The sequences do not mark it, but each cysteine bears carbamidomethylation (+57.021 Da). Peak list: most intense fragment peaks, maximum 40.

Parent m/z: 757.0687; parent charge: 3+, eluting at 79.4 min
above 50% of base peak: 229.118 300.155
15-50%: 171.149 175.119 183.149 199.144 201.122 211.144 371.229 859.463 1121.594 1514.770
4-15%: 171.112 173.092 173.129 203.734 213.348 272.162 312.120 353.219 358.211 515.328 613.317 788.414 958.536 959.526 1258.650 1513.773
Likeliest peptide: LDAVPIFPASHYVAGTDVIQR, probability 99%
PTMs: none
Chemical formula: C104H161N27O30
Calculated mass: 2268.1903 Da
Share of listed intensity explained: 77%
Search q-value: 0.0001
Source protein: Excinuclease ABC subunit UvrB (uvrB, A0ACD4BAM0)
Observed mass: 2268.184 Da
Fragment annotation:
171.112 → internal-AV
175.119 → y1
183.149 → internal-PI-CO
201.122 → a2
211.144 → internal-PI
229.118 → b2
272.162 → a3
300.155 → b3
358.211 → internal-PIF
515.328 → y4
859.463 → y8
958.536 → y9
1121.594 → y10
1258.650 → y11
1513.773 → y14
1514.770 → y14 isotope

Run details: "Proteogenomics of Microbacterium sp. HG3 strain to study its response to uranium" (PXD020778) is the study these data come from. The analysed material came from Microbacterium sp. Sample details: strain: HG3. Digestion of the proteins employed trypsin. Run on Q Exactive HF.